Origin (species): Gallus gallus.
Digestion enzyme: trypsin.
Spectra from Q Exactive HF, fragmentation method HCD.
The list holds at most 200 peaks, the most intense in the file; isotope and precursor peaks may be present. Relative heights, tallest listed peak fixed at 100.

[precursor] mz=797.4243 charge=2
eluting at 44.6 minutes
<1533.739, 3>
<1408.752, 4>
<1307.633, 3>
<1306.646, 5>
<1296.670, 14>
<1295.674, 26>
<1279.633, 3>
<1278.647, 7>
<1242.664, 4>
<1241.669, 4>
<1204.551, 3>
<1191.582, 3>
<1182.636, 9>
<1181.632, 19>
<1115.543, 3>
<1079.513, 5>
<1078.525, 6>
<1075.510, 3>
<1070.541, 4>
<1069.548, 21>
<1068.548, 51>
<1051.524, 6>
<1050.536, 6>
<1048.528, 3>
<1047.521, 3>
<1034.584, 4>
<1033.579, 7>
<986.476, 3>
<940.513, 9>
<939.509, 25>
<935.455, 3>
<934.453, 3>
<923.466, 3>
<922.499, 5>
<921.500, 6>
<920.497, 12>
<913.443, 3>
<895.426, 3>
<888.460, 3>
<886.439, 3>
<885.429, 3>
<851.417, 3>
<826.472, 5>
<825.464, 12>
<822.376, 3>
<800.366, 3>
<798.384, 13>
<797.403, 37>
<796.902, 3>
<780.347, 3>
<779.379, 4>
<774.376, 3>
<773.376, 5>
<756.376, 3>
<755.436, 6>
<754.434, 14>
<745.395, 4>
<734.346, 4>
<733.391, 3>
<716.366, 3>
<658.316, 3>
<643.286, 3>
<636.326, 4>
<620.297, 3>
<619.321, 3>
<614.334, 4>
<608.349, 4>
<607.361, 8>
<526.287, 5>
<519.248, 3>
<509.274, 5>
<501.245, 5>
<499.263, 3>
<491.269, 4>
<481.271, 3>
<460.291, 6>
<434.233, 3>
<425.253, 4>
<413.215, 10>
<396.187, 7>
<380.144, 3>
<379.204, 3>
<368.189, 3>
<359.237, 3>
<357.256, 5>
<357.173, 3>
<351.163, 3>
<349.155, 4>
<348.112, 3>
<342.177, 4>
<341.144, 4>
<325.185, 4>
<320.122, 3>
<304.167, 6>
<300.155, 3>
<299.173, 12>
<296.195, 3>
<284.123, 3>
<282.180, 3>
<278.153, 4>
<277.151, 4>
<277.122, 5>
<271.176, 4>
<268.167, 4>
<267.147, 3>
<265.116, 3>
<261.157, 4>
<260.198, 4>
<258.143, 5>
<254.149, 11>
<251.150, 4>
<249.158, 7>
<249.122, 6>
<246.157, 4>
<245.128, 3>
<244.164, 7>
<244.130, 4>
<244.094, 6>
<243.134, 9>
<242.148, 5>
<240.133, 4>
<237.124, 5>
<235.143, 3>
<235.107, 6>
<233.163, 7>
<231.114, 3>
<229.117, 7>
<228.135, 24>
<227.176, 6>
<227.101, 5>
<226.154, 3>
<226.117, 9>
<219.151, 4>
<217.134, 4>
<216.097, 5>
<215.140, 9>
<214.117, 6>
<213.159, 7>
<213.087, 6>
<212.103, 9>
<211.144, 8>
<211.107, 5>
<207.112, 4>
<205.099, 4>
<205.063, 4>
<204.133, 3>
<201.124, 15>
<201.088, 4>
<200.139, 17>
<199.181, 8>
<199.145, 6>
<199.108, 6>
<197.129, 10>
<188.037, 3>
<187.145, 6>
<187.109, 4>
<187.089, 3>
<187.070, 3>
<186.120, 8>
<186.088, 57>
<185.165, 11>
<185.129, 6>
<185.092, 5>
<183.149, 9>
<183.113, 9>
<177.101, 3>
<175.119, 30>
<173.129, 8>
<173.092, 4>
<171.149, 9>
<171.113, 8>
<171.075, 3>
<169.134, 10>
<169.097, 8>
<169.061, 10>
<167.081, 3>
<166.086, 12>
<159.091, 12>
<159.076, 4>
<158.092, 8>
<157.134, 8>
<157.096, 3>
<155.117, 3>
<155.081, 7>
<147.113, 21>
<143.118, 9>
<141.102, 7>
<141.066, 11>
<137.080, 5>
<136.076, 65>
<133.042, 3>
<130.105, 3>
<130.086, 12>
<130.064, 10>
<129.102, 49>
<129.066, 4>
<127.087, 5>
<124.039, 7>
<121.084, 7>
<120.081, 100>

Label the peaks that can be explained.
175.119 -> y1; 246.157 -> y2; 359.237 -> y3; 460.291 -> y4; 607.361 -> y5; 754.434 -> y6; 825.464 -> y7; 939.509 -> y8; 1068.548 -> y9; 1181.632 -> y10; 1295.674 -> y11; 1408.752 -> y12; 186.088 -> b2; 299.173 -> b3; 413.215 -> b4; 1050.536 -> y9-H2O; 1051.524 -> y9-NH3; 1278.647 -> y11-NH3; 169.061 -> b2-NH3; 396.187 -> b4-NH3; 509.274 -> b5-NH3; 158.092 -> a2; 271.176 -> a3; 342.177 -> int NIN; 120.081 -> imm F; 121.084 -> imm F iso1; 187.089 -> b2 iso1; 755.436 -> y6 iso1; 826.472 -> y7 iso1; 940.513 -> y8 iso1; 1069.548 -> y9 iso1; 1182.636 -> y10 iso1; 1296.670 -> y11 iso1

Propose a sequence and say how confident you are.
ANINIENAFFTLAR, probability 0.99

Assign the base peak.
m/z 120.081 is due to imm F, that is, the immonium ion of phenylalanine.

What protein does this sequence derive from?
Ras-related protein Rab-8A (RAB8A, Q5F470), residues 154 to 167; it is shared, with other genes numbering 3.